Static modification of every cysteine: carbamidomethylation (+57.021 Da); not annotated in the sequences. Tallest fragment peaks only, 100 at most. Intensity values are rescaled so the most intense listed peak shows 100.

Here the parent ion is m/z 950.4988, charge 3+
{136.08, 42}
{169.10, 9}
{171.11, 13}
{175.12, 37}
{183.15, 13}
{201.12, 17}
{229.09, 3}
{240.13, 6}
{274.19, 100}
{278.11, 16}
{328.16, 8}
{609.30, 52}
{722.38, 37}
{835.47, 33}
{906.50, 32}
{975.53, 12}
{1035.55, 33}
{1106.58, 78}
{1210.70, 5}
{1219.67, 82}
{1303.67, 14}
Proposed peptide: YGGLGTQKAVDNVNNVIAEAIIGYDVR [strong]
Chemical formula: C125H201N35O41 | Precursor error: +0.9 ppm | Intensity explained: 92% | Bond coverage: 12 of 26 | Order taken from the database: Y1-G3, L4-V10, D11-V13, N14-V16, G23-D25
Fragment annotation:
175.12	y1 +R
274.19	y2 +V
609.30	y5 +GYD
722.38	y6 +I
835.47	y7 +I
906.50	y8 +A
1035.55	y9 +E
1106.58	y10 +A
1219.67	y11 +I
278.11	b3 +YGG
975.53	b10
1303.67	b13 +DNV
171.11	int. GL
229.09	int. NN
328.16	int. NVN
136.08	Y immonium

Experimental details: The proteins were cleaved with trypsin. The mass spectrometer used for acquisition was Q Exactive.